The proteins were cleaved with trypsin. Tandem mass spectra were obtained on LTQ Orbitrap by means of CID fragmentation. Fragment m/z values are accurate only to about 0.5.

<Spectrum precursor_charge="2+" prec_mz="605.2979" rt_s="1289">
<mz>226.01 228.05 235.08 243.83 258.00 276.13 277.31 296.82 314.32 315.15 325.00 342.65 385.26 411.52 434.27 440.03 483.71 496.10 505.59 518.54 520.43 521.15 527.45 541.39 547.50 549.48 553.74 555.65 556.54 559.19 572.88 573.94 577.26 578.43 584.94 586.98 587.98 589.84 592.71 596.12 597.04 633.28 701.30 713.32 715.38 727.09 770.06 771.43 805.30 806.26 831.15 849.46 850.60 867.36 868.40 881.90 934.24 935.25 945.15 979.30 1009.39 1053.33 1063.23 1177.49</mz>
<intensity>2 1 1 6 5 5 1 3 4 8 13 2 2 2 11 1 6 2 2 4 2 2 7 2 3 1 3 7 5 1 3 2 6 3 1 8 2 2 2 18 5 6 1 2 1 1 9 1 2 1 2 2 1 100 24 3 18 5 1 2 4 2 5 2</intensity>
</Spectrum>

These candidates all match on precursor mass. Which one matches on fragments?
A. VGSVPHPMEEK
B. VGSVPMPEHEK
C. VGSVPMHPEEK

A fits best. Looking at matched b and y ions, we get 16 for A, 13 for B and 14 for C.

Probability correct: 99%
Annotated peaks: 226.01 b3-H2O | 243.83 b3 | 258.00 y2-H2O | 276.13 y2 | 315.15 a4 | 325.00 b4-H2O | 434.27 y7^2 | 483.71 y8^2 | 555.65 y10^2 | 577.26 b6 | 596.12 prec-H2O^2 | 633.28 y5 | 770.06 y6 | 867.36 y7 | 868.40 y7 isotope | 934.24 b9 | 935.25 b9 isotope | 1063.23 b10